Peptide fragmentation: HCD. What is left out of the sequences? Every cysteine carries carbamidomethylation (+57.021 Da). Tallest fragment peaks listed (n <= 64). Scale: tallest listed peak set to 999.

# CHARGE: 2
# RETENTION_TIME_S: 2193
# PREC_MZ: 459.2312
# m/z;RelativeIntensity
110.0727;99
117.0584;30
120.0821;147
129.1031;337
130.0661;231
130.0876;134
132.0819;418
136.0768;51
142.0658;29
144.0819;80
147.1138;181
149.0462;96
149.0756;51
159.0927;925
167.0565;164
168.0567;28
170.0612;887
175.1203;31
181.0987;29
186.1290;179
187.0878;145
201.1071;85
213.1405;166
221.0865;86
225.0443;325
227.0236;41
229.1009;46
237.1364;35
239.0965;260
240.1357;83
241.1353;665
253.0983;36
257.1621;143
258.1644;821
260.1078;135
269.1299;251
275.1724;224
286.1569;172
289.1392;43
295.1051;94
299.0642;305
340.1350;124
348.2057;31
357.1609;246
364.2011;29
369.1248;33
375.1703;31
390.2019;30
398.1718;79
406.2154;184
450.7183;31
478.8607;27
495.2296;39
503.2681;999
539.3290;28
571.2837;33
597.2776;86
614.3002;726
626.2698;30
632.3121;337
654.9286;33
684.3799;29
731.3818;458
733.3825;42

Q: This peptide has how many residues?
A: It contains 7 residues.

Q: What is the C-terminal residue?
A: K, that is, lysine.

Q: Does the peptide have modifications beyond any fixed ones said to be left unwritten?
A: No modifications to list.

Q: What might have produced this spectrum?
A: WVEPMQK
Confidence in the match: 99%

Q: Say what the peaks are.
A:
y1-H2O 129.1031
y1-NH3 130.0876
y1 147.1138
imm. W 159.0927
internal-PM-CO 201.1071
internal-PM 229.1009
y2-H2O 257.1621
a2 258.1644
internal-MQ 260.1078
y2 275.1724
b2 286.1569
internal-PMQ 357.1609
y3 406.2154
p-NH3++ 450.7183
y4 503.2681
y5-H2O 614.3002
y5 632.3121
y6 731.3818

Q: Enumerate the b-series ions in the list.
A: b2.

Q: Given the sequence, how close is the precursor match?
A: The calculated value is m/z 459.2311, and the resulting error is +0.2 ppm.

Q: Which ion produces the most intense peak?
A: The identity of the m/z 503.2681 peak is y4: the last 4 residues (PMQK), charge 1+.